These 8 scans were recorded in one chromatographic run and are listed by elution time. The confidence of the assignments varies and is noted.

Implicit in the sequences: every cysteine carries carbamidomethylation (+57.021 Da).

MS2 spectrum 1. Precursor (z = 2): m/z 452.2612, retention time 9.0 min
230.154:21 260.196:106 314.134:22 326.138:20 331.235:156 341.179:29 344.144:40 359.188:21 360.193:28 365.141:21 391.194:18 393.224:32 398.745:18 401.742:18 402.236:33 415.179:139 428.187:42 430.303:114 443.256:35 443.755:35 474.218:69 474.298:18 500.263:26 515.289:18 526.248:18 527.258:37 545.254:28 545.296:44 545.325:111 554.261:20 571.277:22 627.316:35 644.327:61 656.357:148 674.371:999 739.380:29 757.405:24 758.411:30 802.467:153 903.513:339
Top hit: TKEDVALK - high
Interpreted peaks: 230.154 is b2; 260.196 is y2; 331.235 is y3; 341.179 is b3-18; 344.144 is internal EDV; 359.188 is b3; 393.224 is y7-17^2+; 401.742 is y7^2+; 415.179 is internal EDVA; 430.303 is y4; 443.256 is parent-18^2+; 443.755 is parent-17^2+; 474.218 is b4; 545.325 is y5; 644.327 is b6; 656.357 is y6-18; 674.371 is y6; 757.405 is b7; 802.467 is y7; 903.513 is parent

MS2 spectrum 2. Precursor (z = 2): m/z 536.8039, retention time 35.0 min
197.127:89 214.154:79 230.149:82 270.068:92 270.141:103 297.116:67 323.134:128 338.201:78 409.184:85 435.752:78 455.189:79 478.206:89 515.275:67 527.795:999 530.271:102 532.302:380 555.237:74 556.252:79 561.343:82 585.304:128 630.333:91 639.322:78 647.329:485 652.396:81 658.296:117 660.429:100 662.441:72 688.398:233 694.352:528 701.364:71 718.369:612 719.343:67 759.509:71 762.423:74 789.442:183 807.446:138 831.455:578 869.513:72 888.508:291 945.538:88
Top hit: QLIADNGLTK - fairly high
Interpreted peaks: 214.154 is a2; 230.149 is y2-18; 338.201 is b3-17; 515.275 is y5-17; 527.795 is parent-18^2+; 532.302 is y5; 647.329 is y6; 694.352 is b7-18; 718.369 is y7; 807.446 is b8-18; 831.455 is y8

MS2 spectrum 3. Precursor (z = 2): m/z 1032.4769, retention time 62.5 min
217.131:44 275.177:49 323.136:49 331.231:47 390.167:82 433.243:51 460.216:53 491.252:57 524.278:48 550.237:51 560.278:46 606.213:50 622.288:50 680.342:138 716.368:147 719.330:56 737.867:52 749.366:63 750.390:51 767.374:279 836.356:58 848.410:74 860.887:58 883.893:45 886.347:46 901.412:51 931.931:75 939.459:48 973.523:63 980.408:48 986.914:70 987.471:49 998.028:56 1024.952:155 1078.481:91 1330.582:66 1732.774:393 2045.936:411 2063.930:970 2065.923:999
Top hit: MITSSTLNNDGYSPAMSFK - fairly high
Interpreted peaks: 680.342 is y6; 716.368 is b7-18; 749.366 is y7-18; 767.374 is y7; 848.410 is b8; 901.412 is y17-18^2+; 987.471 is y9; 1330.582 is y12; 2063.930 is parent

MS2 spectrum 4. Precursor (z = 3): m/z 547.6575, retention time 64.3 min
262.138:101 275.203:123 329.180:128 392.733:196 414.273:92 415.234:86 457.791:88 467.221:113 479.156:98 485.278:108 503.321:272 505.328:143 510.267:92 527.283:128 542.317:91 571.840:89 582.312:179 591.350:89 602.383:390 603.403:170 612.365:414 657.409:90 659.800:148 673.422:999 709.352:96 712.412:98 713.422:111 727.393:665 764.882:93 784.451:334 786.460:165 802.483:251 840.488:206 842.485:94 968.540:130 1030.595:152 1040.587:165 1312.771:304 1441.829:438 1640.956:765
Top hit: AKELGIDLQAVLDKK - high
Interpreted peaks: 275.203 is y2; 329.180 is b3; 392.733 is y7-17^2+; 457.791 is y8^2+; 503.321 is y4; 571.840 is y10^2+; 591.350 is y11-18^2+; 602.383 is y5; 612.365 is b6; 673.422 is y6; 712.412 is y13-18^2+; 727.393 is b7; 784.451 is y7-17; 840.488 is b8; 968.540 is b9; 1312.771 is y12; 1441.829 is y13; 1640.956 is parent

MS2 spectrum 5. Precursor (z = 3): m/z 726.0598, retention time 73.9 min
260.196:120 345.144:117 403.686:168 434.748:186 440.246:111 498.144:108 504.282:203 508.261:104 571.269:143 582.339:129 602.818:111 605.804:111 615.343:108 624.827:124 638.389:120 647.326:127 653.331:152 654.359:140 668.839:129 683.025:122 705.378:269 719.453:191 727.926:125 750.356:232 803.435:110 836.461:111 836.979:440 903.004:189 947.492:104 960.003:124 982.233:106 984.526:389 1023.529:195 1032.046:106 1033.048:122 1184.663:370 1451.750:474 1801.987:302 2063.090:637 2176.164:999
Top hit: LPYMVTLETNLNGVKNEIK - low
Interpreted peaks: 260.196 is y2; 615.343 is y11^2+; 836.461 is y15^2+; 947.492 is b8; 1023.529 is y18-17^2+; 1032.046 is y18^2+; 2063.090 is y18; 2176.164 is parent

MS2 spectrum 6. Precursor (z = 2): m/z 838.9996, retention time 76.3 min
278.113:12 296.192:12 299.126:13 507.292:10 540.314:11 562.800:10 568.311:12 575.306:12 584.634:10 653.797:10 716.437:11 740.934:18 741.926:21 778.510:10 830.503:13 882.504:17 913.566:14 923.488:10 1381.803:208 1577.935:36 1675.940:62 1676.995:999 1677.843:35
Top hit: VPVPNGSLVVLNLEVK - fairly high
Interpreted peaks: 296.192 is b3; 507.292 is b5; 740.934 is y14^2+; 830.503 is parent-17^2+; 913.566 is y8; 1381.803 is y13; 1577.935 is y15; 1676.995 is parent

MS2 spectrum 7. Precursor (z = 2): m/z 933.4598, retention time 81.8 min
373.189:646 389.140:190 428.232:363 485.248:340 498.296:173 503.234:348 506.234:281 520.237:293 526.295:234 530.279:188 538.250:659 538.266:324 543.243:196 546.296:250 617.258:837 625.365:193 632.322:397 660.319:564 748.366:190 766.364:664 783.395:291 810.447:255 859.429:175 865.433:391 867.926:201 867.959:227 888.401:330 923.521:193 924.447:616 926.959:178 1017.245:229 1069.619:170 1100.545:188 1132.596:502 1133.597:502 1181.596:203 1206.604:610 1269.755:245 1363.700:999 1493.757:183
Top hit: MGLAMGVNNLVDIFDEK - fairly high
Interpreted peaks: 373.189 is b4; 520.237 is y4-18; 538.250 is y4; 538.266 is y9-17^2+; 543.243 is b6-18; 632.322 is a7; 660.319 is b7; 748.366 is y6-18; 766.364 is y6; 859.429 is y16-17^2+; 865.433 is y7; 867.926 is y16^2+; 888.401 is b9; 924.447 is parent-18^2+; 1100.545 is b11; 1206.604 is y10; 1493.757 is y13

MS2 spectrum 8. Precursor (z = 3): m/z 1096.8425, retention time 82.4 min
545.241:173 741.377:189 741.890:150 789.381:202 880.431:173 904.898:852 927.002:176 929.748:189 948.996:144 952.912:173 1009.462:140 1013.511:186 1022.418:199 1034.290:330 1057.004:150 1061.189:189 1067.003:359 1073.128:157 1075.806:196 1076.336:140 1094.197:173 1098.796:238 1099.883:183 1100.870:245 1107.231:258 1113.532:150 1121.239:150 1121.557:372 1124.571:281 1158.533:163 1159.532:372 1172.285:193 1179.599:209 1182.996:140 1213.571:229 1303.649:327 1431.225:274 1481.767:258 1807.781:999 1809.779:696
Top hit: LSDNNSGGMGAM[Oxidation]IMGGANLPLITQNFNTMFR - very low; else LSDNNSGGMGAMIM[Oxidation]GGANLPLITQNFNTMFR - very low; else LSDNNSGGM[Oxidation]GAMIMGGANLPLITQNFNTMFR - very low
Positional isomers that this scan does not fully resolve.
Interpreted peaks (first sequence): 741.377 is y12^2+; 1158.533 is y9; 1481.767 is y12; 1807.781 is b19

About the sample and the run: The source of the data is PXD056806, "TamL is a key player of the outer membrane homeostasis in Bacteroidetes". The sample was obtained from Flavobacterium johnsoniae. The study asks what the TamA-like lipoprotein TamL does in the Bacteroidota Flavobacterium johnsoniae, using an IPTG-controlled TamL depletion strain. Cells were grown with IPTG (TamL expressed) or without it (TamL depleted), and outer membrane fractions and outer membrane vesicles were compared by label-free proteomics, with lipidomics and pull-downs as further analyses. Conditions of this sample: medium: CYE medium. The proteins underwent trypsin digestion. The instrument was timsTOF Pro.